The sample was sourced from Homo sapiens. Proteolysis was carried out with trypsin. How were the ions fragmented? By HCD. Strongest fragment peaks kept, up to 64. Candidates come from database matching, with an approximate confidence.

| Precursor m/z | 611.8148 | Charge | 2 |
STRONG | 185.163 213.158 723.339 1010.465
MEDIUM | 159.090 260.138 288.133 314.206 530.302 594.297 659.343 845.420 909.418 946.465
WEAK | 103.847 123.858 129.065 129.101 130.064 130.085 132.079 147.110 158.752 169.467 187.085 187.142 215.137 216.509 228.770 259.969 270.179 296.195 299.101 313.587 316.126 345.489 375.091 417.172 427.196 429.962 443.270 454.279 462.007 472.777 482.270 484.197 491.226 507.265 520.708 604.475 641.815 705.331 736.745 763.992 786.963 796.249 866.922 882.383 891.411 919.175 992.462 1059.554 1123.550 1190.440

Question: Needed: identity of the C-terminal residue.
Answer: Lysine, symbol K.

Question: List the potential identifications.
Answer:
1. VLTWESGM(ox)RK 0.99

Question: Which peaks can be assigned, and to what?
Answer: [(147.11, "y1"), (507.27, "y4"), (594.30, "y5"), (723.34, "y6"), (909.42, "y7"), (1010.47, "y8"), (1123.55, "y9"), (213.16, "b2"), (314.21, "b3"), (129.10, "y1-H2O"), (130.09, "y1-NH3"), (443.27, "y4-CH4SO"), (530.30, "y5-CH4SO"), (659.34, "y6-CH4SO"), (705.33, "y6-H2O"), (845.42, "y7-CH4SO"), (891.41, "y7-H2O"), (946.47, "y8-CH4SO"), (992.46, "y8-H2O"), (1059.55, "y9-CH4SO"), (296.20, "b3-H2O"), (482.27, "b4-H2O"), (185.16, "a2"), (187.14, "internal-LT-CO"), (215.14, "internal-LT"), (260.14, "internal-TW-CO"), (288.13, "internal-TW"), (316.13, "internal-WE"), (417.17, "internal-TWE"), (159.09, "Imm-W")]